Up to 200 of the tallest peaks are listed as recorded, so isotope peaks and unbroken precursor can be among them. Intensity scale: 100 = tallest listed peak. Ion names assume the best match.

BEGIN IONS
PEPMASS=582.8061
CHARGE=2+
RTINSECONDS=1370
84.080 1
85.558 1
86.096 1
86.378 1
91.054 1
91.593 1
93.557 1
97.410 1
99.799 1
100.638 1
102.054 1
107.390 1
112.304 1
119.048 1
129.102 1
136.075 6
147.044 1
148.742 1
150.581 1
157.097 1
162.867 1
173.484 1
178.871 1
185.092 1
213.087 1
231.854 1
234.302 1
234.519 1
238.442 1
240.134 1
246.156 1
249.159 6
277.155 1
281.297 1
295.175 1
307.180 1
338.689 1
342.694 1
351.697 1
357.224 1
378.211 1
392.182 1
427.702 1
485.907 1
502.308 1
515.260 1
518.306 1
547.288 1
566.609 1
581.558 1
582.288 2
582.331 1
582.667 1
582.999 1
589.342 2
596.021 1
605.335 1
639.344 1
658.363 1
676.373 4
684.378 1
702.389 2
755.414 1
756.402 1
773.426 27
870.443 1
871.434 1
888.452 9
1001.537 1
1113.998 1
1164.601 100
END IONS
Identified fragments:
  246.156 y2+ +RA
  502.308 y4+ +QK
  589.342 y5+ +S
  295.175 y5++
  676.373 y6+ +S
  338.689 y6++
  773.426 y7+ +P
  888.452 y8+ +D
  1001.537 y9+ +L
  277.155 b2+ +YL
  392.182 b3+ +D
  357.224 y3-NH3+
  658.363 y6-H2O+
  755.414 y7-H2O+
  756.402 y7-NH3+
  378.211 y7-H2O++
  870.443 y8-H2O+
  871.434 y8-NH3+
  249.159 a2+
  1164.601 p+
  684.378 PSSQKR internal
  84.080 immonium K-NH3
  86.096 immonium L/I
  136.075 immonium Y
Sequence: YLDPSSQKRA
How sure: confident
Mods: none
Calculated monoisotopic mass: 1163.5935 Da
Error: +3.6 ppm
Matched intensity: 91%
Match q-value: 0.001
Species: Homo sapiens
Measured neutral mass: 1163.598 Da
Order not shown by the fragments: Q7-K8, R9-A10

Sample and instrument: Sample from Homo sapiens. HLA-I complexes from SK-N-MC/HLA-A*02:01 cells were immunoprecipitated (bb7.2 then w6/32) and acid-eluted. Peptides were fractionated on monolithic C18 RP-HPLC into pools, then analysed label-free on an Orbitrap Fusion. Sample conditions: run type: fraction series; strain: SK-N-MC expressing HLA-A*02:01; material: cells; health: Ewing sarcoma; treatment: untreated; extract: HLA class I peptides (bb7.2 immunoprecipitation); fraction: 9. No protease was used to prepare these peptides. The mass spectrometer used for acquisition was Orbitrap Fusion.